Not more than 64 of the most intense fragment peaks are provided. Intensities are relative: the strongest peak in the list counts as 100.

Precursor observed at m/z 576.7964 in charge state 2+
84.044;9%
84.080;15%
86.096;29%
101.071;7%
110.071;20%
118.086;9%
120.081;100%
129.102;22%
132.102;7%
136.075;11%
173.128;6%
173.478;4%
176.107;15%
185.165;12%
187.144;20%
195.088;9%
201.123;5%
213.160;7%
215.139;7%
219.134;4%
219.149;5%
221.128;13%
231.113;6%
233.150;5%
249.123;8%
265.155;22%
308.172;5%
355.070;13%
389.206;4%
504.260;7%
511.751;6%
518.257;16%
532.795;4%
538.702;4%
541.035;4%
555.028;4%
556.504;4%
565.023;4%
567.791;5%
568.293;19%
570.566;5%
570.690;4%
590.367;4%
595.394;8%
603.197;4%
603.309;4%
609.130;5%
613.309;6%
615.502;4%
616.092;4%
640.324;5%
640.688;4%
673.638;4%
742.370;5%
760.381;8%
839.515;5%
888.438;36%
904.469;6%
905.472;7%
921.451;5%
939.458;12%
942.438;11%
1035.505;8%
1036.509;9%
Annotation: 118.09 y1 +V, 265.16 y2 +F, 904.47 y8, 249.12 b2 +FT, 613.31 b6, 760.38 b7 +F, 888.44 b8 +Q, 1035.51 b9 +F, 518.26 b9^2, 231.11 b2-H2O, 742.37 b7-H2O, 221.13 a2, 567.79 prec-H2O^2, 187.14 TL-CO internal, 195.09 GH internal, 215.14 TL internal, 308.17 LGH internal, 84.04 imm. Q-NH3, 86.10 imm. L/I, 101.07 imm. Q, 110.07 imm. H, 120.08 imm. F, 905.47 y8+i, 1036.51 b9+i
Proposed sequence: FTLGHGFQFV (high, 99%)
Precursor mass error: +1.6 ppm | Explained intensity: 57% | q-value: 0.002 | Taxon: Homo sapiens

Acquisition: This one is from Homo sapiens. Sample details: run type: fraction series; strain: SK-N-MC expressing HLA-A*02:01; material: cells; health: Ewing sarcoma; treatment: interferon gamma; dose: 100 IU/mL; time: 24 h; extract: HLA class I peptides (bb7.2 immunoprecipitation); fraction: 4. These peptides were analyzed without prior protease digestion. Spectra were recorded on Orbitrap Fusion using HCD fragmentation.